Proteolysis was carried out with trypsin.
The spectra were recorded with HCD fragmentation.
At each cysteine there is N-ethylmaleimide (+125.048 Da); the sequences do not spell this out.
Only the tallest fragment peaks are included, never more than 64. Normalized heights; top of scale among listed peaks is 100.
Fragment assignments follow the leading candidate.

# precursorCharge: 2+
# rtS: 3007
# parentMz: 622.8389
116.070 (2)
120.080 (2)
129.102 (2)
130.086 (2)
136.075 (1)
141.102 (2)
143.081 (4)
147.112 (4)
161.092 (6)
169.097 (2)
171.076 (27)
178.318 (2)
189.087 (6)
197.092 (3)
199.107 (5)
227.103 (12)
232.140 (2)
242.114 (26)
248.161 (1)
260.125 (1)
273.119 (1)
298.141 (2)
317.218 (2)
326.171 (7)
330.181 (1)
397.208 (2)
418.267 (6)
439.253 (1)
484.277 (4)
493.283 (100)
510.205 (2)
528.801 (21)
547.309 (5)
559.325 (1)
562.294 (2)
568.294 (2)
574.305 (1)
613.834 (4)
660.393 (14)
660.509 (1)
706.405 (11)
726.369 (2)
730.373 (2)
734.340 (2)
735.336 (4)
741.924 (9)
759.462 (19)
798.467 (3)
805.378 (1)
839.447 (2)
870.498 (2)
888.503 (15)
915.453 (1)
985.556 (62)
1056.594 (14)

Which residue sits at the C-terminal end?
Lysine [K].

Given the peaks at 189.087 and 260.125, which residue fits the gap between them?
Observed 71.038, residue mass 71.037, matched to alanine (A).

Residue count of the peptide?
Peptide length = 12 residues.

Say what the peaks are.
147.112 (y1); 317.218 (y3); 418.267 (y4); 547.309 (y5); 660.393 (y6); 759.462 (y7); 888.503 (y8); 985.556 (y9); 493.283 (y9++); 1056.594 (y10); 528.801 (y10++); 189.087 (b2); 260.125 (b3); 129.102 (y1-H2O); 130.086 (y1-NH3); 870.498 (y8-H2O); 484.277 (y9-H2O++); 171.076 (b2-H2O); 242.114 (b3-H2O); 161.092 (a2); 613.834 (prec-H2O++); 141.102 (AP-CO internal); 169.097 (AP internal); 199.107 (PE-CO internal); 227.103 (PE internal); 298.141 (APE internal); 326.171 (PEV internal); 397.208 (APEV internal); 439.253 (PEVL internal); 568.294 (PEVLE internal)

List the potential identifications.
1. STAPEVLETGIK | 99%

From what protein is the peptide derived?
ATP synthase subunit beta (RHTO0S_15e02234g, A0A061BL56, Rhodotorula toruloides), residues 185 to 196; it is shared, with other genes numbering 2.

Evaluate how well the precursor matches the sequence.
Against the calculated m/z of 622.8403, the error is -2.2 ppm.

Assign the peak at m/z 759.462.
The signal at m/z 759.462 corresponds to y7, namely the last 7 residues (VLETGIK), charge 1+.